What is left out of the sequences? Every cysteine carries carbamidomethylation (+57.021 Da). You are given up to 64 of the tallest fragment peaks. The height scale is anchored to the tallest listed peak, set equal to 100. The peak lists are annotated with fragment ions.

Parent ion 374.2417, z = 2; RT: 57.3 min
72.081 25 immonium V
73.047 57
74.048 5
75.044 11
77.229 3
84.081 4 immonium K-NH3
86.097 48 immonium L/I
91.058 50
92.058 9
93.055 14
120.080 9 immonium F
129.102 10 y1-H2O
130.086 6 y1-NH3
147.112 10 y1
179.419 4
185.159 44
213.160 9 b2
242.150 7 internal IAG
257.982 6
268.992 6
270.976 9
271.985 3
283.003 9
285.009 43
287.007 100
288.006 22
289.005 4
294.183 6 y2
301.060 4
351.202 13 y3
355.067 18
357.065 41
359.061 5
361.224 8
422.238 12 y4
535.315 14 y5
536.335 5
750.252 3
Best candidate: VIIAGFK (prob. 99%)
Formula: C37H62N8O8
Theoretical neutral mass: 746.4691 Da
Error: -0.3 ppm
Matched intensity: 26%
Cleavages seen: 5 of 6
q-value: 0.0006
From protein: 4-hydroxy-tetrahydrodipicolinate reductase (dapB, Q04JJ1)
Location: 5-11
Taxon: Streptococcus pneumoniae
Stretches of unproven order: V1-I2

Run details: Species listed for the study: Streptococcus pneumoniae TIGR4 and Streptococcus pneumoniae D39. For digestion, trypsin was used. Run on Q Exactive HF.